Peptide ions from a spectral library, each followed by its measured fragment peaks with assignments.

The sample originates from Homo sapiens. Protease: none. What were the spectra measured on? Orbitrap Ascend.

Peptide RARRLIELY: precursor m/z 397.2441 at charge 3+
110.071 13
119.049 12
120.081 19
123.044 13
129.102 21
136.076 141 = Y immonium
147.044 15
165.055 78
182.081 105 = y_1
209.151 16
262.165 12 = b_4-17^2
270.677 11 = b_4^2
295.166 13 = y_2
318.707 18 = b_5-17^2
327.220 10 = b_5^2
327.555 21
413.275 11
469.817 15
608.410 14
721.494 41
738.521 43 = a_6
749.490 42 = b_6-17
766.515 24 = b_6
808.515 17
836.512 44
850.538 116
853.539 54
867.564 288 = a_7
878.534 366 = b_7-17
895.559 767 = b_7
913.569 125
945.613 30
963.622 73
966.609 26
980.649 78 = a_8
991.617 115 = b_8-17
1008.638 124 = b_8
1026.657 413
1130.671 45
1172.690 93
1189.717 1000 = precursor
Conf.: 0.99

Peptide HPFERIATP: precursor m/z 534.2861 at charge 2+
110.071 167 = H immonium
116.071 54 = y_1
120.081 16 = F immonium
129.102 33
132.102 28
133.086 16
136.076 14
166.087 10
173.129 12
187.144 12
195.123 11
217.118 25 = y_2
217.134 15
221.128 12
233.150 51
235.119 139 = b_2
331.176 11
357.700 11
364.177 39 = b_3-18
396.210 16
418.710 13
426.231 11 = b_7^2
446.233 12
456.751 16 = y_8-18^2
457.230 14
467.749 22 = b_8-18^2
469.233 24
517.288 49
557.341 12 = y_5
561.303 15
679.366 15
686.382 42 = y_6
689.359 10
707.375 35
714.394 31 = int PFERIA
718.379 18
736.402 15
771.416 12
774.399 19
787.448 12
791.411 12
797.431 25
801.383 11
815.443 128 = y_7-18
818.403 30
833.452 205 = y_7
836.417 98
851.459 15 = b_7
886.475 16
919.452 50
930.505 628 = y_8
937.463 64
952.504 154 = b_8
1005.527 37
1031.541 14
1049.553 1000
1067.562 505 = precursor
Conf.: 0.99

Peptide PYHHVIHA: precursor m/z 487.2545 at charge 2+
110.071 630 = H immonium
119.049 27
120.081 47
129.066 34
129.102 107
136.076 464 = Y immonium
141.102 33
147.077 30
156.077 67
161.092 46
165.055 56
173.092 41
175.072 28
177.087 76
182.082 133
187.108 47
209.103 121 = y_2-18
209.140 35 = int HV-28
215.139 32
226.119 26
227.114 475 = y_2
228.099 28
233.129 349 = a_2
235.119 52
237.135 51 = int HV
239.103 77
251.150 70 = int IH
258.099 30
261.124 88 = b_2
275.126 83 = int HH
288.666 38 = y_5^2
298.675 56
301.130 65 = int YH
312.672 53
321.678 38
329.125 28
332.209 56
335.136 43
340.199 124 = y_3
350.219 116 = int HVI
356.184 60
363.678 50
374.194 104 = int HHV
378.214 67
380.207 35
385.187 47
394.703 30
398.182 185 = b_3
438.186 50 = int YHH
439.267 101 = y_4
453.247 32
466.184 44
478.247 46 = precursor-18^2
502.207 67
503.190 42
507.244 34 = a_4
520.215 52
535.241 146 = b_4
537.260 42 = int YHHV
547.244 27
548.327 27
565.255 27
576.325 368 = y_5
606.319 54 = a_5
624.337 55
633.331 27
634.309 308 = b_5
638.259 28
650.341 34
665.266 35
666.257 59
676.422 44
678.339 29
713.384 1000 = y_6
719.401 40 = a_6
724.246 44
729.384 31 = b_6-18
742.254 37
747.394 454 = b_6
779.311 28
780.301 39
787.400 29
795.280 43
798.409 91
801.439 35
804.486 28
813.292 180
834.085 28
856.457 224 = a_7
873.416 63
876.449 380 = y_7
884.329 35
884.452 311 = b_7
886.439 259
901.534 292
902.464 235
909.415 110
954.561 68
972.572 647
973.507 988
Conf.: 0.99

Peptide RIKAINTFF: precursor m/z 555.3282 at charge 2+
110.071 25
119.049 25
120.081 248 = F immonium
129.103 23
130.066 36
133.061 29
135.035 28
136.076 170
144.081 65
156.081 31
165.055 55
166.086 73 = y_1
173.108 26
182.082 106
188.071 153
205.098 60
216.099 31
217.097 138
221.129 89
235.120 35
246.146 28
249.160 28
251.103 68
270.194 33 = b_2
277.712 24
284.564 20
292.131 22
293.113 22
313.155 75 = y_2
326.218 22
328.733 23
335.169 22
340.217 23 = b_6-17^2
365.241 20
367.739 31
376.744 34
381.245 33
385.257 51
398.286 25 = b_3
399.254 39 = b_7^2
399.754 53
407.240 31
410.329 24
418.234 29
421.256 41
428.264 31
441.768 40
449.787 56
450.677 23
451.313 24 = b_4-18
455.271 38
463.783 112 = b_8-18^2
469.324 53 = b_4
472.787 70 = b_8^2
473.679 31
480.272 25
481.793 30
497.698 33
532.331 25
537.317 21
546.828 71
582.410 85 = b_5
616.396 30
618.153 21
644.339 30
648.389 28
662.364 32
669.334 82
687.236 29
696.453 166 = b_6
719.417 159
731.428 33
753.473 29
757.419 58
769.510 29 = a_7
775.449 49
779.489 255 = b_7-18
797.501 156 = b_7
798.310 36
804.403 27
816.333 51
830.451 150
832.398 143
832.504 147
843.517 58
859.428 30
863.455 60
881.526 113
890.461 34
899.547 325
906.459 33
916.573 555 = a_8
927.533 275
940.453 48
944.568 58 = b_8
976.549 32
977.537 31
1052.452 30
1109.412 144
1109.648 1000 = precursor
Conf.: 0.99

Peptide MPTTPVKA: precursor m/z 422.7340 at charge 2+
110.071 34
120.081 23
129.102 288
130.065 30
136.076 53
146.060 13
158.060 20
159.092 11
169.134 42 = int PV-28
171.113 26 = int PT-28
175.087 41
175.108 10
181.097 71 = int PT-18
182.082 14
185.092 17
188.071 15
197.129 23 = int PV
199.107 37 = int PT
201.106 33 = a_2
201.123 29 = y_2-17
207.113 11
218.150 156 = y_2
219.077 10
221.092 27
229.100 17 = b_2
240.134 15
244.040 13
249.159 14 = y_5-18^2
264.134 14
282.145 61 = int PTT-18
298.176 20 = int TPV
300.155 32 = int PTT
317.218 12 = y_3
321.695 19
325.224 83 = int PVK
330.148 33 = b_3
339.203 52
343.690 11
348.209 18 = y_7-18^2
348.701 10 = y_7-17^2
353.182 11
362.182 10
380.191 16
384.272 24
395.174 17
399.223 16 = int TTPV
405.172 21
413.186 21 = b_4-18
413.731 13 = precursor-18^2
414.272 269 = y_4
426.271 13 = int TPVK
431.196 23 = b_4
460.253 11
468.282 19
496.277 59 = int PTTPV
497.309 25 = y_5-18
515.320 120 = y_5
528.268 39
554.326 16
563.323 11
574.806 12
579.313 16
598.356 28 = y_6-18
599.322 18 = a_6
609.309 16 = b_6-18
616.306 14
616.367 191 = y_6
624.374 27 = int PTTPVK
626.351 39
627.314 16 = b_6
634.243 47
642.384 24
677.403 18
695.408 50 = y_7-18
699.394 15
713.420 1000 = y_7
731.298 206
Conf.: 0.99